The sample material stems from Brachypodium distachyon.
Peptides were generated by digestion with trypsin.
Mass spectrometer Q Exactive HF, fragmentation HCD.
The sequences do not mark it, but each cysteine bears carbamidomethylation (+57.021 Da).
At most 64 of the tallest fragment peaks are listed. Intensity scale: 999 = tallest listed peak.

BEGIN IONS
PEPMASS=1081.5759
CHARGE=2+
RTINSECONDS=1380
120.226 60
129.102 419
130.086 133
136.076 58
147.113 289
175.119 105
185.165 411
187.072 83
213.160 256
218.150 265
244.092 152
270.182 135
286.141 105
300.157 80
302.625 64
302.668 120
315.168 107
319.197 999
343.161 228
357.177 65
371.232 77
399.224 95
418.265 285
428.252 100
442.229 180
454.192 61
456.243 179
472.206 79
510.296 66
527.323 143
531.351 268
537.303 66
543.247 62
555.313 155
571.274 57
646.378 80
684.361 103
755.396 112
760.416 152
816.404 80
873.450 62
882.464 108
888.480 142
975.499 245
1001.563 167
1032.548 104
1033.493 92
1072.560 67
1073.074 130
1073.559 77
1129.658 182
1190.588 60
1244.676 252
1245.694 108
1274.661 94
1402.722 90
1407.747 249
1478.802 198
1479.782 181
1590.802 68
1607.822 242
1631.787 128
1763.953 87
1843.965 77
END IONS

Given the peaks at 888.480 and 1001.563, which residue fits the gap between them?
Spacing 113.083 -> leucine or isoleucine (L/I), residue mass 113.084.

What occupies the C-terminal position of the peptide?
Lysine, written K.

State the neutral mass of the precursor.
Evaluating 2 × (m/z − 1.00728) gives 2161.137 Da.

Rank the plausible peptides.
VIGEGVEAYDKLQNDLVTAK, probability 99%

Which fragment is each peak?
- y1, 147.113
- y2, 218.150
- y3, 319.197
- y4, 418.265
- y5, 531.351
- y6, 646.378
- y7, 760.416
- y8, 888.480
- y9, 1001.563
- y10, 1129.658
- y11, 1244.676
- y12, 1407.747
- y13, 1478.802
- y14, 1607.822
- y16²⁺, 882.464
- y18²⁺, 975.499
- b2, 213.160
- b3, 270.182
- b4, 399.224
- b5, 456.243
- b6, 555.313
- b7, 684.361
- b8, 755.396
- b10, 1033.493
- b12, 1274.661
- b13, 1402.722
- b15, 1631.787
- b15²⁺, 816.404
- b17, 1843.965
- y1-H2O, 129.102
- y1-NH3, 130.086
- y14-NH3, 1590.802
- y16-H2O²⁺, 873.450
- b6-H2O, 537.303
- a2, 185.165
- a4, 371.232
- a5, 428.252
- a6, 527.323
- precursor-H2O²⁺, 1072.560
- internal GE, 187.072
- internal GEG, 244.092
- internal EGV, 286.141
- internal IGE, 300.157
- internal NDL, 343.161
- internal IGEG, 357.177
- internal NDLV, 442.229
- Imm-Y, 136.076

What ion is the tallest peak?
The peak at m/z 319.197 is assigned to y3, which represents the last 3 residues (TAK), charge 1+.

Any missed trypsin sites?
1; cleavage was missed after K11.

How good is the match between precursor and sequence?
Referenced to the computed m/z of 1081.5706, the error is +4.9 ppm.

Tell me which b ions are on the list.
b2, b3, b4, b5, b6, b7, b8, b10, b12, b13, b15 and b17.